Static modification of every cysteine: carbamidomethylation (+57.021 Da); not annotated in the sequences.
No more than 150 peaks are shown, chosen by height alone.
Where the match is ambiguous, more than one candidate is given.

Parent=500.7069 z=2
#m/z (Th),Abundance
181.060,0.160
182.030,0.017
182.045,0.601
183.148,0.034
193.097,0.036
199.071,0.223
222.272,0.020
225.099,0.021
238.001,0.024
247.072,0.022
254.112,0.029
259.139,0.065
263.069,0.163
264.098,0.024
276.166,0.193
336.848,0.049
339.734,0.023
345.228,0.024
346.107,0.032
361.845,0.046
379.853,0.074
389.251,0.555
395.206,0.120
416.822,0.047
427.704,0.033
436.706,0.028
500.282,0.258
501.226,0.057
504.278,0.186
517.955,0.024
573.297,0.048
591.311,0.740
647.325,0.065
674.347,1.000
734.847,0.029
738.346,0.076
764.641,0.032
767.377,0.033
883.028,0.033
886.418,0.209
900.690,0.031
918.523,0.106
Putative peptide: DM[Oxidation]M[Oxidation]SDLTR
Conf.: 99%
PTMs: oxidation on M2 and oxidation on M3; Calculated mass: 999.4001 Da; Taxon: Homo sapiens; Observed mass: 999.399 Da
Ion assignments: 276.17 = y2 | 389.25 = y3 | 504.28 = y4 | 591.31 = y5 | 738.35 = y6 | 263.07 = b2 | 259.14 = y2-NH3 | 573.30 = y5-H2O | 674.35 = y6-CH4SO | 199.07 = b2-CH4SO | 346.11 = b3-CH4SO

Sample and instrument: The sample under study is from Homo sapiens. Digested with trypsin. Mass spectrometer: Q Exactive. The peak lists were processed by MaxQuant, which moves fragments of known charge to their 1+ m/z.